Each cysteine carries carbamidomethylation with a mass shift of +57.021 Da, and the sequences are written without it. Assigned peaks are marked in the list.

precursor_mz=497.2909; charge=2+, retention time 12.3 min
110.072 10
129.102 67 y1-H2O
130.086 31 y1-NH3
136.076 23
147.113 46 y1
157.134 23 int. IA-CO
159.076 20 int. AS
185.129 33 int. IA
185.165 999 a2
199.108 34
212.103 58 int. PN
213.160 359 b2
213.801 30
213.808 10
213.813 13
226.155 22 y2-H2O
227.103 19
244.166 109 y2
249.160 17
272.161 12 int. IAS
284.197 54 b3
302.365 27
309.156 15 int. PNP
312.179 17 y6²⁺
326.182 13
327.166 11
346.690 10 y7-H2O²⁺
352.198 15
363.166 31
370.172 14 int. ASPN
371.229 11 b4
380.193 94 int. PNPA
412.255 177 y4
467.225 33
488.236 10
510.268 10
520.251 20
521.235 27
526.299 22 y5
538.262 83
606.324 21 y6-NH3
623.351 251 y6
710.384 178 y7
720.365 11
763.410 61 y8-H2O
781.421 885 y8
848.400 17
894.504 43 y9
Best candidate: VIASPNPAPK - 99%
Modified residues: none
Molecular formula: C45H76N12O13
Theoretical neutral mass: 992.5655 Da
Precursor error: +1.8 ppm
Bond coverage: 8 of 9
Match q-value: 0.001
Measured neutral mass: 992.567 Da
Residues the ladder does not order: P7-A8

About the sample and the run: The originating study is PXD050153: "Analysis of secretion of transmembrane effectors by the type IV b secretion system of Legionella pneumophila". Sample: Legionella pneumophila. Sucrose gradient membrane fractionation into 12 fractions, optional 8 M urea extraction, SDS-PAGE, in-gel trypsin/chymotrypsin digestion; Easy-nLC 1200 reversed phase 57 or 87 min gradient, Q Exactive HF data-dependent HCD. Enzyme used for proteolysis: trypsin. Note that fragmentation was by HCD.